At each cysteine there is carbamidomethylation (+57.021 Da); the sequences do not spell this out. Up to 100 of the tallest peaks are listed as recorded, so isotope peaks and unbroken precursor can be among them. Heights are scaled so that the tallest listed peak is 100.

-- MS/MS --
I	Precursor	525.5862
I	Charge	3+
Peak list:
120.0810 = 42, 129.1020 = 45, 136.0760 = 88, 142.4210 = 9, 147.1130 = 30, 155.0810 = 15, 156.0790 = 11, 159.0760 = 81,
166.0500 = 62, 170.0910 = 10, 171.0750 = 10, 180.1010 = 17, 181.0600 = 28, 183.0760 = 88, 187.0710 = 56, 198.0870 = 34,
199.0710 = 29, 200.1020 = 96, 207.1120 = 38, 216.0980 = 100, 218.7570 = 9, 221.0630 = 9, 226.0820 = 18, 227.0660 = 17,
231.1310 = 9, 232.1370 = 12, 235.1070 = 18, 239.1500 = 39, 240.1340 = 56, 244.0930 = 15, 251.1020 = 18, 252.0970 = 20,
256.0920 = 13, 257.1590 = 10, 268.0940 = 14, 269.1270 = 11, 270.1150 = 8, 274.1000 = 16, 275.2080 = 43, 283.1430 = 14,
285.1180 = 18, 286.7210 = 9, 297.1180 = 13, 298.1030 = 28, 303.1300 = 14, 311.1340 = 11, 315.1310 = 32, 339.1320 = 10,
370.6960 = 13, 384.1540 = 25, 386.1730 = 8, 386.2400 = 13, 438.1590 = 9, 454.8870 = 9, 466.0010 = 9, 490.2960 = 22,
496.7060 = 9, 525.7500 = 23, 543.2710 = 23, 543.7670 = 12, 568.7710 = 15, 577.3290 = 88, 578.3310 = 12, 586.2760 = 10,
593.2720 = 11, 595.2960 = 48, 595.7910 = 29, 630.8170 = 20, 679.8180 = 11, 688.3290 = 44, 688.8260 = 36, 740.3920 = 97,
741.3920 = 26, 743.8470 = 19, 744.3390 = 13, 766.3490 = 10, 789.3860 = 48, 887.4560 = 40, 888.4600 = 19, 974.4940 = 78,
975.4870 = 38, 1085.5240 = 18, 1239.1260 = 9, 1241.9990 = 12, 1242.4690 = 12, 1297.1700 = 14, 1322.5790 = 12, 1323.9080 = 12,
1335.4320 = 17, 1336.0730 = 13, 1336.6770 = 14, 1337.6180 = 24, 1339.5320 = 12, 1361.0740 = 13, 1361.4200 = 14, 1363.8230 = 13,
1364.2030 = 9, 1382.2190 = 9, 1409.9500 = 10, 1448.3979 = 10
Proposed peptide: AQDASQSFYSSQKK
Probability correct: 99%
Competing matches: n/a
Formula: C67H103N19O25; Theoretical neutral mass: 1573.7372 Da; Precursor mass error: -0.3 ppm; Intensity explained: 61%; Bond coverage: 10 of 13
Explained peaks: 120.0810 (imm. F), 129.1020 (y1-H2O), 136.0760 (imm. Y), 147.1130 (y1), 159.0760 (internal AS), 183.0760 (b2-NH3), 187.0710 (internal DA), 198.0870 (internal SQ-H2O), 200.1020 (b2), 207.1120 (internal SF-CO), 216.0980 (internal SQ), 235.1070 (internal SF), 244.0930 (internal QD), 251.1020 (internal YS), 257.1590 (internal QK), 275.2080 (y2), 285.1180 (internal SQS-H2O), 297.1180 (b3-H2O), 298.1030 (b3-NH3), 303.1300 (internal SQS), 315.1310 (b3), 370.6960 (y6 2+), 386.1730 (b4), 386.2400 (y3-NH3), 490.2960 (y4), 543.2710 (y9-NH3 2+), 577.3290 (y5), 578.3310 (y5 13C), 595.2960 (y10 2+), 630.8170 (y11 2+), 679.8180 (y12-NH3 2+), 688.3290 (y12 2+), 688.8260 (y12 2+ 13C), 740.3920 (y6), 741.3920 (y6 13C), 743.8470 (y13-NH3 2+), 887.4560 (y7), 888.4600 (y7 13C), 974.4940 (y8), 1085.5240 (y9-NH3)

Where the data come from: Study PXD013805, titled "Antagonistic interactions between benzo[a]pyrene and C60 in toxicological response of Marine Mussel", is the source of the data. Derived from Mytilus galloprovincialis. Experimental condition: material: digestive gland. Digestion enzyme: trypsin. These spectra were measured on LTQ Orbitrap Velos.